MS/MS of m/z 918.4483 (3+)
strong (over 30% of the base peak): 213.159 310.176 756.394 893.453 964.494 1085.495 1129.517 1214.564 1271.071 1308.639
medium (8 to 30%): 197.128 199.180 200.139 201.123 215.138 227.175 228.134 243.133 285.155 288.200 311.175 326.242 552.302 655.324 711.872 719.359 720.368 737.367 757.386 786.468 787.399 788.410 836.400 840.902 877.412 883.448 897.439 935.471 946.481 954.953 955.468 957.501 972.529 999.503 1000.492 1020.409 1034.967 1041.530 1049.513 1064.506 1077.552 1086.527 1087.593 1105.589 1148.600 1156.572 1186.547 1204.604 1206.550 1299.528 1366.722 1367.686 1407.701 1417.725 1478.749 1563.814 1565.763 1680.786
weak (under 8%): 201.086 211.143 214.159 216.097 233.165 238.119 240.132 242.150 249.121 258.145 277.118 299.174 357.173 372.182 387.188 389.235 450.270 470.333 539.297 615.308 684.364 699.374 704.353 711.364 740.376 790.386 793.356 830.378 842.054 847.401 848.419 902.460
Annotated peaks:
- int IL-CO, 199.180
- b(2), 213.159
- int LE-CO, 215.138
- int IL, 227.175
- int SAV-H2O, 240.132
- int LE, 243.133
- int SAV, 258.145
- int LGN, 285.155
- y(2), 310.176
- b(3), 326.242
- int LDSA, 387.188
- y(9)²⁺, 539.297
- y(4), 552.302
- y(5), 699.374
- y(12)²⁺, 704.353
- y(6), 756.394
- y(15)²⁺, 840.902
- y(7), 893.453
- y(16)²⁺, 897.439
- y(8)-H2O, 946.481
- y(17)²⁺, 954.953
- y(8), 964.494
- y(18)²⁺, 1034.967
- y(9), 1077.552
- y(19)²⁺, 1085.495
- y(10), 1148.600
- y(22)²⁺, 1214.564
- y(23)²⁺, 1271.071
- y(11), 1308.639
- y(12), 1407.701
- y(13), 1478.749
- y(14), 1565.763
- y(15), 1680.786
Putative peptide: VILGNSTC(+57.02)DLDSAVC(+57.02)ALAHGFLEYK - 0.99
Mods: carbamidomethylation on C8 and carbamidomethylation on C15
Monoisotopic mass: 2752.3200 Da
Precursor mass error: +1.1 ppm
Explained intensity: 53%
Bond coverage: 19 of 24
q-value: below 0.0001
Protein: DHHA2 domain-containing protein (A0A7M7Q632)
Position in protein: 23-47
Organism: Nasonia vitripennis
Order not fixed by the main ion series: V1-I2, G4-S6, L22-E23, Y24-K25

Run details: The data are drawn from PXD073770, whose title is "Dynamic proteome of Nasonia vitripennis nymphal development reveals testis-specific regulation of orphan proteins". Sample from Nasonia vitripennis. Enzyme used for proteolysis: trypsin. Instrument | Q Exactive HF.